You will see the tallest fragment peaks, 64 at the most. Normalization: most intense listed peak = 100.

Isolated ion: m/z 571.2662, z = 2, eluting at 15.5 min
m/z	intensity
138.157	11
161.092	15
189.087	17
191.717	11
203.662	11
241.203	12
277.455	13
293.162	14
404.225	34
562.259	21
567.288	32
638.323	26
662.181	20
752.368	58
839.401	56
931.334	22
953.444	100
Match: STNSNAYTQR
Est. probability: 99%
Theoretical neutral mass: 1140.5160 Da | Intensity explained: 76% | Cleavages seen: 6 of 9 | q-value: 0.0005 | Organism: Homo sapiens | Residues whose order the peaks leave open: S1-T2, T8-R10
Fragment ions: [(953.444, "y8"), (752.368, "y6"), (839.401, "y7"), (404.225, "y3"), (567.288, "y4"), (638.323, "y5"), (562.259, "p-H2O++"), (189.087, "b2"), (161.092, "a2")]

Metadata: The material is from Homo sapiens. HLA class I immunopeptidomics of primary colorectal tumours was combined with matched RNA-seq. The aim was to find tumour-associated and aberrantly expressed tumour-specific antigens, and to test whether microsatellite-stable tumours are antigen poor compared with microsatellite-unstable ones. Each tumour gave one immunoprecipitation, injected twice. The sample: material: primary tumor tissue (colon); clinical group: colorectal adenocarcinoma; extract: HLA class I peptides (W6/32 immunoprecipitation). Undigested sample; no protease applied. The mass spectrometer used for acquisition was Orbitrap Ascend.